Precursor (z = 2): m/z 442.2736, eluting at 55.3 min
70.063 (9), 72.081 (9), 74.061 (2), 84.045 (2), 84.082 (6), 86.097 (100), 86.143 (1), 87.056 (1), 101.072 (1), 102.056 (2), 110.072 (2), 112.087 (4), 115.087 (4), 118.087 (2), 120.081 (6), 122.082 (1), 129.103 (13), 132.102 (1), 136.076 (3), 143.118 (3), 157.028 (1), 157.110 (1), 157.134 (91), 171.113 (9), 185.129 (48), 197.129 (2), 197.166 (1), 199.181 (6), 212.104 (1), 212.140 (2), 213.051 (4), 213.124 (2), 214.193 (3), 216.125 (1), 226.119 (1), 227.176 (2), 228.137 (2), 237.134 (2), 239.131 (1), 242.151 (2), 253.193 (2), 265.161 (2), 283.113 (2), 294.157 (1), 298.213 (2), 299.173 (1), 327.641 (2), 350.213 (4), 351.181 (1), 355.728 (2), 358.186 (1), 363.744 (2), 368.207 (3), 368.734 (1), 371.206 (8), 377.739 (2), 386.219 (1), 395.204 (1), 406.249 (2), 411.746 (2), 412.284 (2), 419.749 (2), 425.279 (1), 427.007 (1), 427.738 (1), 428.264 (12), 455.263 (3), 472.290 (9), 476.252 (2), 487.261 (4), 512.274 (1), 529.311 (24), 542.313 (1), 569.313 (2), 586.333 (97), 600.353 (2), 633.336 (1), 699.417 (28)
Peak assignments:
72.081,imm V
74.061,imm T
86.097,imm L/I
112.087,imm R-NH3
118.087,y1
143.118,LG-CO internal
157.134,a2
171.113,LG internal
185.129,b2
199.181,LL-CO internal
212.104,GGP internal
227.176,LL internal
228.137,y4-NH3^2+
265.161,y5^2+
298.213,b3
350.213,y7^2+
368.207,GGPR internal
455.263,y4-NH3
472.290,y4
529.311,y5
569.313,y6-NH3
586.333,y6
699.417,y7
Candidate: ALLGGPRTV
Confidence: 95%
Mods: none | Formula: C39H70N12O11 | Theoretical neutral mass: 882.5287 Da | Mass error: +4.5 ppm | Matched intensity: 76% | From protein: Protein arginine N-methyltransferase 7 (PRMT7, Q9NVM4) | Protein's organism: Homo sapiens | Measured neutral mass: 882.533 Da | Residues whose order the peaks leave open: A1-L2, P6-T8

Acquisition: The biological source of the sample is Homo sapiens. Sample details: extract: MHC class I immunoprecipitated peptides. Digestion: none; peptides measured without protease treatment. What were the spectra measured on? orbitrap.